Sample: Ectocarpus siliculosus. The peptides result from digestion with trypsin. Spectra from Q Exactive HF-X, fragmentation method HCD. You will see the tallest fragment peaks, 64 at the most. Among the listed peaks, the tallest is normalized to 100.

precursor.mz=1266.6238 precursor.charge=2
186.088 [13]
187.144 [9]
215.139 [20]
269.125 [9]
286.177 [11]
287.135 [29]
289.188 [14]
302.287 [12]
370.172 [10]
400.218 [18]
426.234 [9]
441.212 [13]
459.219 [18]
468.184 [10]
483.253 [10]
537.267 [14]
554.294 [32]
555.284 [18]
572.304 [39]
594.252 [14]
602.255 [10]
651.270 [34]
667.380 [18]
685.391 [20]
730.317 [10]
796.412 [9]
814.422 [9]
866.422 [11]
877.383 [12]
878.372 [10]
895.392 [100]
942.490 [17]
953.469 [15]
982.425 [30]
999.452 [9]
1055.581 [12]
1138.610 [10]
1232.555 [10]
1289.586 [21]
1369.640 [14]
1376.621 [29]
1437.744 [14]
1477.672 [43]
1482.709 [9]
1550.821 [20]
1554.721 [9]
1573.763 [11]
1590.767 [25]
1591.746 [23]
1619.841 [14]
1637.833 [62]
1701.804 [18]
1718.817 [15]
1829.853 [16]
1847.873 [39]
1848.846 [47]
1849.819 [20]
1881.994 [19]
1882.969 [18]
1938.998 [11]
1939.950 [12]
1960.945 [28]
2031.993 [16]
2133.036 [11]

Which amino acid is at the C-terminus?
Residue: phenylalanine (F).

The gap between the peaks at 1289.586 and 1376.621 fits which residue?
Gap 87.035: serine (S), residue mass 87.032.

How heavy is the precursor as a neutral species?
2531.233 Da [(m/z − 1.00728) × 2].

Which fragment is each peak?
594.252 [y6], 651.270 [y7 +G], 895.392 [y9 +PF], 982.425 [y10 +S], 1232.555 [y12 +HL], 1289.586 [y13 +G], 1376.621 [y14 +S], 1477.672 [y15 +T], 1590.767 [y16 +L], 1718.817 [y17 +Q], 1847.873 [y18 +E], 1960.945 [y19 +I], 2031.993 [y20 +A], 2133.036 [y21 +T], 215.139 [b2 +LT], 400.218 [b4 +GQ], 572.304 [b6 +TA], 685.391 [b7 +I], 814.422 [b8 +E], 942.490 [b9 +Q], 1055.581 [b10 +L], 1437.744 [b14], 1550.821 [b15 +L], 1637.833 [b16 +S], 1881.994 [b18 +PF], 1938.998 [b19 +G], 877.383 [y9-H2O], 878.372 [y9-NH3], 1701.804 [y17-NH3], 1829.853 [y18-H2O], 483.253 [b5-H2O], 554.294 [b6-H2O], 555.284 [b6-NH3], 667.380 [b7-H2O], 796.412 [b8-H2O], 1138.610 [b11-H2O], 1619.841 [b16-H2O], 187.144 [a2], 186.088 [internal-GQ], 269.125 [internal-TGQ-H2O], 286.177 [internal-TAI], 287.135 [internal-TGQ], 602.255 [internal-PFGDGQ]

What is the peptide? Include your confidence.
- LTGQTAIEQLTSGHLSPFGDGQGAF (confident)

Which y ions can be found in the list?
y6, y7, y9, y10, y12, y13, y14, y15, y16, y17, y18, y19, y20 and y21.

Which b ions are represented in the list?
b2, b4, b6, b7, b8, b9, b10, b14, b15, b16, b18 and b19.